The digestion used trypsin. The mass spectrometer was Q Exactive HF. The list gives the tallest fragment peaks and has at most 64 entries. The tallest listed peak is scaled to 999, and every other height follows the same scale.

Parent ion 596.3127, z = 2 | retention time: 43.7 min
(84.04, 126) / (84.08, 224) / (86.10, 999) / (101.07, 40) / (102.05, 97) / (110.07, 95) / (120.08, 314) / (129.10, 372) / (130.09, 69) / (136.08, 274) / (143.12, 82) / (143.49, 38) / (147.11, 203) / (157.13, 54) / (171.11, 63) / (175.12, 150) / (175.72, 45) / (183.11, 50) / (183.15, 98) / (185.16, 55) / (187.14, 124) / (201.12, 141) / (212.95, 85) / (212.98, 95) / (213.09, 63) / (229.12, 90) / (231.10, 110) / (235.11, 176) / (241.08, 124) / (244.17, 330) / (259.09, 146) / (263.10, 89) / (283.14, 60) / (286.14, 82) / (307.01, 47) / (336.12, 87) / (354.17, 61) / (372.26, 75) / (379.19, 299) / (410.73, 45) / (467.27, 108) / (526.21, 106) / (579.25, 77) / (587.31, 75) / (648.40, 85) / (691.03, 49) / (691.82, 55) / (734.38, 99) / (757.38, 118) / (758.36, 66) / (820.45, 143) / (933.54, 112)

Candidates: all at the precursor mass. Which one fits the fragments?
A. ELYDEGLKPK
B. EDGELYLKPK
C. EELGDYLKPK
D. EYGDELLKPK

Choose C, EELGDYLKPK. Matched b and y fragment ions: 3 for A, 4 for B, 9 for C and 3 for D.

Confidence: very likely, 90%
Fragment ions:
84.04 immonium E-18
84.08 immonium K-17
86.10 immonium L/I
102.05 a1
129.10 y1-18
130.09 y1-17
136.08 immonium Y
143.12 internal LG-28
147.11 y1
171.11 internal LG
231.10 a2
241.08 b2-18
244.17 y2
259.09 b2
286.14 internal LGD
336.12 internal GDY
354.17 b3-18
372.26 y3
410.73 y7^2
467.27 y8^2
526.21 b5-18
587.31 precursor-18^2
648.40 y5
820.45 y7
933.54 y8